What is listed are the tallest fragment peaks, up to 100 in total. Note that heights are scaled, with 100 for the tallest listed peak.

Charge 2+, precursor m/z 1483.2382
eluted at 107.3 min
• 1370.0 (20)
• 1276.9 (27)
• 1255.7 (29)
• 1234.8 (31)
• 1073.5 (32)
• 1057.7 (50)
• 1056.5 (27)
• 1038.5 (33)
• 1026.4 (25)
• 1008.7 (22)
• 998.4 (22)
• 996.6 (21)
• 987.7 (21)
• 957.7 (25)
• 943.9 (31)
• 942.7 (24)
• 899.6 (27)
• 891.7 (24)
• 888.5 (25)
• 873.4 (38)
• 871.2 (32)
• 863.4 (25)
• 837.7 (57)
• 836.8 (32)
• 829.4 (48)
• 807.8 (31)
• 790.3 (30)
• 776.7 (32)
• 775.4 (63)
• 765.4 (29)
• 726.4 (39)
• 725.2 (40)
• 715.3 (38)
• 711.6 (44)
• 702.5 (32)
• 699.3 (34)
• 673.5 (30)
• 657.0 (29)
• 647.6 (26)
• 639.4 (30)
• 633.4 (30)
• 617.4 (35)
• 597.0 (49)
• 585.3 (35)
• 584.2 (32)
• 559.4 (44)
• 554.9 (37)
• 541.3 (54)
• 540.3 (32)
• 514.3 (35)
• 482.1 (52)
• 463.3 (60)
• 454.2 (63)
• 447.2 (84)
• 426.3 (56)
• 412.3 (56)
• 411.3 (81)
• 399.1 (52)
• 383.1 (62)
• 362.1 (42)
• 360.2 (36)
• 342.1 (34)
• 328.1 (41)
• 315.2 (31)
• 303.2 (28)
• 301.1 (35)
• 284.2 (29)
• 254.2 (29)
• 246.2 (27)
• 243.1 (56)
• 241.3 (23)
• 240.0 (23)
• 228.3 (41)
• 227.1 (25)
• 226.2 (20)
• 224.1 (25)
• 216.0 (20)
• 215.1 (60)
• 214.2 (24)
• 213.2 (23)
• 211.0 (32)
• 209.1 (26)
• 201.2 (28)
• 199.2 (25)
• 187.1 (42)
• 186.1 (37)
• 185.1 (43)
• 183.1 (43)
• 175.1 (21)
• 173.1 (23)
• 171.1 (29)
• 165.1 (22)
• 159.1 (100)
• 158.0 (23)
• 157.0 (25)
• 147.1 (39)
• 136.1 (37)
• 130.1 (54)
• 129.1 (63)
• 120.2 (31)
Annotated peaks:
- y1, 147.1
- y5, 447.2
- y7, 617.4
- y9, 775.4
- y10, 888.5
- y11, 987.7
- y20++, 1008.7
- b3, 411.3
- b4, 540.3
- b6, 725.2
- y1-H2O, 129.1
- b7-NH3, 765.4
- a3, 383.1
- F immonium, 120.2
- W immonium, 159.1
Peptide call: (pyro)-QLWENAGAPEVDPDRFAVVIGTGLGGGEK (probable, 90%)
Chemical formula: C132H201N35O43
Monoisotopic mass: 2964.4618 Da
Precursor error: +0.0 ppm
Bonds covered: 10 of 28
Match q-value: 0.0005
Protein: 3-oxoacyl-(Acyl-carrier-protein) synthase 1 KasA (kasA, I7FPP0)
Residues: 93-121
Residues the ladder does not order: Q1-W3, N5-A6, G7-P9, E10-V18, G21-T22, G23-L24, G25-E28

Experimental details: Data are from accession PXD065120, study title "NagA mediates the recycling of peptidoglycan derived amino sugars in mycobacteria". The sample under study is from Mycolicibacterium smegmatis. Sample conditions: material: whole cells; medium: Middlebrook 7H9; time: mid-exponential phase (OD600 0.8); genotype: wild type. Peptides were produced with trypsin as the protease. Mass spectrometer: Orbitrap Fusion. MS2 resolution: low (0.5 m/z tolerance).